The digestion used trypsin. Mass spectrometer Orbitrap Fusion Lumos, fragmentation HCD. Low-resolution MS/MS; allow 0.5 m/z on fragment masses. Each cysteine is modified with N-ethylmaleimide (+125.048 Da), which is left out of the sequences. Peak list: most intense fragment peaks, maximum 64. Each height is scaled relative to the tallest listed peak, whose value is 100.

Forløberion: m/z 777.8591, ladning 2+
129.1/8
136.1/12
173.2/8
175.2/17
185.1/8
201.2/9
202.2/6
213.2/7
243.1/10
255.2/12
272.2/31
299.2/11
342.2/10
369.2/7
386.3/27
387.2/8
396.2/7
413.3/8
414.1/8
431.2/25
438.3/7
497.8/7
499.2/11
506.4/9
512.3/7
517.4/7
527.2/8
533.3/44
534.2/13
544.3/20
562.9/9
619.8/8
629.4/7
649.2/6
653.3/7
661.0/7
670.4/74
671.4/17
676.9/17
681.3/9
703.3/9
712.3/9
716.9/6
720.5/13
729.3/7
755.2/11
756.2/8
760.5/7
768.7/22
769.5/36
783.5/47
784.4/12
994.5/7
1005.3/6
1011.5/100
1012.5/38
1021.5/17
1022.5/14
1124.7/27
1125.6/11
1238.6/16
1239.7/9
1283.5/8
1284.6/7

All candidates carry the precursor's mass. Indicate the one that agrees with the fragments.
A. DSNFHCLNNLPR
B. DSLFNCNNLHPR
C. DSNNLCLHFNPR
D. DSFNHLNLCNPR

DSNNLCLHFNPR, listed as C. Matched b and y ions by option: 8 for A, 6 for B, 18 for C and 6 for D.

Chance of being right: 99%
Fragment matches:
- y1, 175.2
- b2-H2O, 185.1
- y2-NH3, 255.2
- y2, 272.2
- b3-H2O, 299.2
- y3-NH3, 369.2
- y3, 386.3
- y3 13C, 387.2
- b4-H2O, 413.3
- b4, 431.2
- y7++, 506.4
- b5-NH3, 527.2
- y4, 533.3
- y4 13C, 534.2
- b5, 544.3
- y8++, 562.9
- y9++, 619.8
- y5-NH3, 653.3
- y5, 670.4
- y5 13C, 671.4
- y10++, 676.9
- y11++, 720.5
- b6-NH3, 755.2
- parent-H2O++, 768.7
- y6, 783.5
- y6 13C, 784.4
- b8-NH3, 1005.3
- y7, 1011.5
- y7 13C, 1012.5
- b8, 1022.5
- y8, 1124.7
- y8 13C, 1125.6
- y9, 1238.6
- y9 13C, 1239.7
- b10, 1283.5
- b10 13C, 1284.6